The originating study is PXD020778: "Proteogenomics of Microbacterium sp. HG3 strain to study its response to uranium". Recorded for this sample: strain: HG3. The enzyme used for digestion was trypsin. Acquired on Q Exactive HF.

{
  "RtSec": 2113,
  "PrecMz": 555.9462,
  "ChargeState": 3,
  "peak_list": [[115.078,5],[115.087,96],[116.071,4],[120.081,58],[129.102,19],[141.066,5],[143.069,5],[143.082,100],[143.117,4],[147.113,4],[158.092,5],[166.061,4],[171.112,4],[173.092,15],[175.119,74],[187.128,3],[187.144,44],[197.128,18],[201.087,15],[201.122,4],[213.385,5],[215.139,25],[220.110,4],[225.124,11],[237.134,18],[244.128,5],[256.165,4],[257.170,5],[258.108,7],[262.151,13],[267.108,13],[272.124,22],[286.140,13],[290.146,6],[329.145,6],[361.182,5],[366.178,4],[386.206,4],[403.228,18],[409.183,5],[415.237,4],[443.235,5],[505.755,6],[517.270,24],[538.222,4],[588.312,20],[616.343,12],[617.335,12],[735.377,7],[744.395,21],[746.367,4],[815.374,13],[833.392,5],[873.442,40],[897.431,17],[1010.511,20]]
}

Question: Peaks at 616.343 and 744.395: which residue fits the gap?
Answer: Gap of 128.052 observed, consistent with residue mass 128.059 for glutamine (Q).

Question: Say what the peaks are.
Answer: 115.087 = a2 | 143.082 = b2 | 143.117 = internal LG-28 | 158.092 = y1-17 | 171.112 = internal LG | 173.092 = internal AE-28 | 175.119 = y1 | 201.087 = internal AE | 237.134 = internal VH | 244.128 = a3 | 258.108 = internal EQ | 267.108 = internal HE | 272.124 = b3 | 286.140 = internal LGD | 290.146 = y2 | 366.178 = internal VHE | 386.206 = y3-17 | 403.228 = y3 | 409.183 = internal GDVH | 505.755 = y8^2 | 616.343 = y5 | 744.395 = y6 | 873.442 = y7 | 1010.511 = y8

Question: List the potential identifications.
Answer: AAELGDVHEQNVLDR
Match confidence: 99%

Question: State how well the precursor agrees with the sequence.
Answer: The deviation from the calculated m/z of 555.9445 is +3.0 ppm.

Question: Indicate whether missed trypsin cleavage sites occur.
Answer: None present.

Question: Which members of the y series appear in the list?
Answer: y1, y2, y3, y5, y6, y7 and y8.